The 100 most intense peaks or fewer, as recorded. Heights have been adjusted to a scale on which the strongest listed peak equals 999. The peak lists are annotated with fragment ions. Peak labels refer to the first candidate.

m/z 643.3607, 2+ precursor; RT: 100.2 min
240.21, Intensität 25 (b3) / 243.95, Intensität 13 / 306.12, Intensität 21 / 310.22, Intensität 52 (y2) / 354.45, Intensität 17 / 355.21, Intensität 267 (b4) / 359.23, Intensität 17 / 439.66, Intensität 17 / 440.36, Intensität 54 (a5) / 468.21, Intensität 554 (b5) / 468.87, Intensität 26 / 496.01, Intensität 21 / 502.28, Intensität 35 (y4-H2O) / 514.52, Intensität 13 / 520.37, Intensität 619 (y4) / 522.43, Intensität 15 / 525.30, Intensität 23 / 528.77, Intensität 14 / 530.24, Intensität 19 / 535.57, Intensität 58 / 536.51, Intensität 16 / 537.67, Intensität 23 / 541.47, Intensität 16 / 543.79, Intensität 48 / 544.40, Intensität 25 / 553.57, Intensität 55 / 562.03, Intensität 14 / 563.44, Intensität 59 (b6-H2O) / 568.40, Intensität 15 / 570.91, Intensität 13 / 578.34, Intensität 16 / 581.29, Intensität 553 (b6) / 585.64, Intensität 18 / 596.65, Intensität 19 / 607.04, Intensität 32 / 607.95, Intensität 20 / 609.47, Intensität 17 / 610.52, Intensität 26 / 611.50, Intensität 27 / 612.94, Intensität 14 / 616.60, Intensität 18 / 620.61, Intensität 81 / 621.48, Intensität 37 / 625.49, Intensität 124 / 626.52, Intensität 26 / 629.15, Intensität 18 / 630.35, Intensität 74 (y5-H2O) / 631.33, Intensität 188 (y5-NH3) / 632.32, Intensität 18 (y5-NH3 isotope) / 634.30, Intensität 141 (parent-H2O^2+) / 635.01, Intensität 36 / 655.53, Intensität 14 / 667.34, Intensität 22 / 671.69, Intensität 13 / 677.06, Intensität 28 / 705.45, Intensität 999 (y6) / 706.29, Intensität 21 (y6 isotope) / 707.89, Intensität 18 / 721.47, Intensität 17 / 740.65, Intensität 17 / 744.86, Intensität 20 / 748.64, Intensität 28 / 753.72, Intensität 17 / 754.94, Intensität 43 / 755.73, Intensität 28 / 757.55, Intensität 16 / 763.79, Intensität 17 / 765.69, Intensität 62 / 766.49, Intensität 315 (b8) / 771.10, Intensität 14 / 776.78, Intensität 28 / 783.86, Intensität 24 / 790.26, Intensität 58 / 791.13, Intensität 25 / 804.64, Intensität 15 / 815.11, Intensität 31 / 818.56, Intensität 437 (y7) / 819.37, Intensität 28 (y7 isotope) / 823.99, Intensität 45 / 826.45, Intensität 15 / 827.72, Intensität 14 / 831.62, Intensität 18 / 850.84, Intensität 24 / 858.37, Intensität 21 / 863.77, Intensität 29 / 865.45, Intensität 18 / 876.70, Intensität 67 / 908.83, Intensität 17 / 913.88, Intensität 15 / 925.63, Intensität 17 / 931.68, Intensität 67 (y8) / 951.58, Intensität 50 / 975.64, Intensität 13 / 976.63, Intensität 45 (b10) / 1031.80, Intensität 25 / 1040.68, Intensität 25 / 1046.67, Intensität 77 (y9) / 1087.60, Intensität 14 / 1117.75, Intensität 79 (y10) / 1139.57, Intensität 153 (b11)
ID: [+26.0157]-AAADLLGQPLYK
Confidence: very likely
Other candidates: none
Modifications: an acetaldehyde adduct on the N-terminus; Cleavages seen: 8 of 11; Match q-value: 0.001; Protein match: Enolase (eno, A6QF85); Residues: 123-134; Species: Staphylococcus aureus; Order not shown by the fragments: A1-A2, G7-Q8, P9-L10

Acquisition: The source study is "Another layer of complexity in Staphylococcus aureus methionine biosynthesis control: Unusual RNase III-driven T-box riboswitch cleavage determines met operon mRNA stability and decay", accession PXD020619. The biological material was derived from Staphylococcus aureus subsp. aureus str. Newman. The peptides come from proteins digested with trypsin. Fragmentation method: CID. Fragment masses are of low resolution, good to about 0.5 m/z.